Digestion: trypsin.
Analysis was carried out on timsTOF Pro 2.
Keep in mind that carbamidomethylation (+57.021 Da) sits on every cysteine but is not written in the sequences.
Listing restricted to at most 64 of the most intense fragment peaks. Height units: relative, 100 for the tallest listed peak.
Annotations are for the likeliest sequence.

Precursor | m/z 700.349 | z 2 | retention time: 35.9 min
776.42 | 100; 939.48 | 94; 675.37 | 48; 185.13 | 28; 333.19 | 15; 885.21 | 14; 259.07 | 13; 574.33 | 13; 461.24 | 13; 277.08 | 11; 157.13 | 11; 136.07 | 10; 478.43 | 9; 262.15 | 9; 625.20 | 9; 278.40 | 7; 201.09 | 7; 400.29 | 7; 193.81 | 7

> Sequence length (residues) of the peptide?
Residue count: 12.

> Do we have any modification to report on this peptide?
Yes, the following: oxidation on M4.

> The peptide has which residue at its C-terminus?
Arginine, R.

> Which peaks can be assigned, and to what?
y2 (262.15), y3 (333.19), y4 (461.24), y5 (574.33), y6 (675.37), y7 (776.42), y8 (939.48), b2 (185.13), a2 (157.13), internal-AE (201.09), internal-EM[Oxidation]-H2O (259.07), internal-EM[Oxidation] (277.08), immonium Y (136.07)

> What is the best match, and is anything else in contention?
#1 LAEM[Oxidation]YTTLQASR | near certain, 99%

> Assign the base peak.
m/z 776.42 is labelled y7, which refers to the last 7 residues (TTLQASR), charge 1+.

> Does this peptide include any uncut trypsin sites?
Missed cleavages: none.

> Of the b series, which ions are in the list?
b2.